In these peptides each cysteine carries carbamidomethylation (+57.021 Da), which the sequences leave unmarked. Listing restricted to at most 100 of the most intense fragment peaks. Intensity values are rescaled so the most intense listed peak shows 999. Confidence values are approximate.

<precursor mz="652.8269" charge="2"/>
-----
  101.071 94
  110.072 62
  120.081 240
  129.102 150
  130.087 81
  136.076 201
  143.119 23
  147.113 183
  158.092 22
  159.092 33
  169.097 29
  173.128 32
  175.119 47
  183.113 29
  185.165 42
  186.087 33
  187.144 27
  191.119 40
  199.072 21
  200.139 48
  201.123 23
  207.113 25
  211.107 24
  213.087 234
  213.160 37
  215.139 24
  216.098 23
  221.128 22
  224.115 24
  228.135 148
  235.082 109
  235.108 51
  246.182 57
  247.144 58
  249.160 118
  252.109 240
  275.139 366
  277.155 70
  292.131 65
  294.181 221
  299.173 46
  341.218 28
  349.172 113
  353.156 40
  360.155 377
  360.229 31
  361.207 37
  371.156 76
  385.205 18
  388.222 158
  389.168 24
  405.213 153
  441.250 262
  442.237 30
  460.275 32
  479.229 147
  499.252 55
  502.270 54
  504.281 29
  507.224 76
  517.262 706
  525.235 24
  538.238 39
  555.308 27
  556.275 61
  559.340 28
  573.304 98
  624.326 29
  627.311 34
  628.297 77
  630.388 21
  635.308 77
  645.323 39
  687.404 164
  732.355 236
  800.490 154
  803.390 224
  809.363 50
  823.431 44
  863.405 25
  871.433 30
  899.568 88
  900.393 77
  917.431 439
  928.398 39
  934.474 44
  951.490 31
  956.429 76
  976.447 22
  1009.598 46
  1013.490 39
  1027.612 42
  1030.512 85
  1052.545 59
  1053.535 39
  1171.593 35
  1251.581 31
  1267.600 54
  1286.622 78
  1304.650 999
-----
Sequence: [Formyl]-FVINASQPASDK
ID confidence: 85%
Also possible: something unlisted (15%)
Modifications: formylation on the N-terminus
Theoretical neutral mass: 1303.6408 Da
Precursor mass error: -1.2 ppm
Share of listed intensity explained: 49%
Bond coverage: 8 of 11
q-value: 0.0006
Observed mass: 1303.639 Da
Order not shown by the fragments: F1-V2, P8-A9, S10-D11
Matched peaks: 147.11 (y1); 349.17 (y3); 517.26 (y5); 645.32 (y6); 732.36 (y7); 803.39 (y8); 917.43 (y9); 1030.51 (y10); 275.14 (b2); 388.22 (b3); 502.27 (b4); 573.30 (b5); 129.10 (y1-H2O); 130.09 (y1-NH3); 499.25 (y5-H2O); 627.31 (y6-H2O); 628.30 (y6-NH3); 1013.49 (y10-NH3); 556.28 (b5-NH3); 247.14 (a2); 360.23 (a3); 1304.65 (prec); 299.17 (internal INA); 371.16 (internal PASD); 101.07 (immonium Q); 120.08 (immonium F)

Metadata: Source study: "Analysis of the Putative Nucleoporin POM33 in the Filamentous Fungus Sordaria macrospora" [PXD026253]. Sampled organism(s): Sordaria macrospora. Mycelium grown 3 d in liquid BMM; anti-TagRFP-T immunoprecipitation on Protein G Dynabeads; SDS-PAGE, lanes cut into 4 pieces, tryptic in-gel digestion, C18 StageTips; nanoLC C18 94 min gradient, Q Exactive HF, top10 HCD DDA; MaxQuant LFQ. Experimental condition: material: mycelium; medium: biomalt maize medium (BMM), liquid; time: 3 days growth; extract: anti-TagRFP-T pulldown, in-gel tryptic digest. The peptides result from digestion with trypsin. MS used: Q Exactive HF. The peak lists were processed by MaxQuant, which moves fragments of known charge to their 1+ m/z.